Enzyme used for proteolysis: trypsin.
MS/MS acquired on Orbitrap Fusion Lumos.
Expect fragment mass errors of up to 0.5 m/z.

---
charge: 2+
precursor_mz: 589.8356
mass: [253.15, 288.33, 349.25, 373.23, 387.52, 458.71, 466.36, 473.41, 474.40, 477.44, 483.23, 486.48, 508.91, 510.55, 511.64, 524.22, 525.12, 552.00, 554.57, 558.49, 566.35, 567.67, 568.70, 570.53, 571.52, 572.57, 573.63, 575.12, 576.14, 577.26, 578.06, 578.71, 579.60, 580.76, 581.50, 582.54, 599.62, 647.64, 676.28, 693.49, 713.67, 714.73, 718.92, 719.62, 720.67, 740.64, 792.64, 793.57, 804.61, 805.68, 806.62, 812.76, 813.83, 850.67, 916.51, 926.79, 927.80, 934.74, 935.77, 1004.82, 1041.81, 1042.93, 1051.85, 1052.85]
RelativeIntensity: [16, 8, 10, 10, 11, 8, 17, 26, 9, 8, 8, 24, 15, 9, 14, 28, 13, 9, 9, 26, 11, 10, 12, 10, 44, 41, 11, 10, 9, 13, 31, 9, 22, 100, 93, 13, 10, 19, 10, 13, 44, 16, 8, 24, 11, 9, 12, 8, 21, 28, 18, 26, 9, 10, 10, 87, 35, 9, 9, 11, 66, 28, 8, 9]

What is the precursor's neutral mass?
It is 1177.657 Da, since (m/z − 1.00728) × 2 gives that value.

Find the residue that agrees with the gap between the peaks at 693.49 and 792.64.
Spacing 99.15 -> valine (V), residue mass 99.07.

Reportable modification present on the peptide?
None.

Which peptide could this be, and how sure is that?
HDNVNIVVIR (confidence 99%)

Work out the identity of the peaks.
b2 (253.15) | y2 (288.33) | b3-H2O (349.25) | y3 (387.52) | b4 (466.36) | y4 (486.48) | precursor-H2O++ (580.76) | y5 (599.62) | b6 (693.49) | y6 (713.67) | y6 isotope (714.73) | b7 (792.64) | y7 (812.76) | y7 isotope (813.83) | y8 (926.79) | y8 isotope (927.80) | b9 (1004.82) | y9 (1041.81) | y9 isotope (1042.93)

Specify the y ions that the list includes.
y2, y3, y4, y5, y6, y7, y8 and y9.

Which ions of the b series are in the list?
b2, b4, b6, b7 and b9.

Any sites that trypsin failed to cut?
None present.

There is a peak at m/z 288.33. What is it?
Ion: y2. m/z: 288.33. Corresponds to the last 2 residues (IR), charge 1+.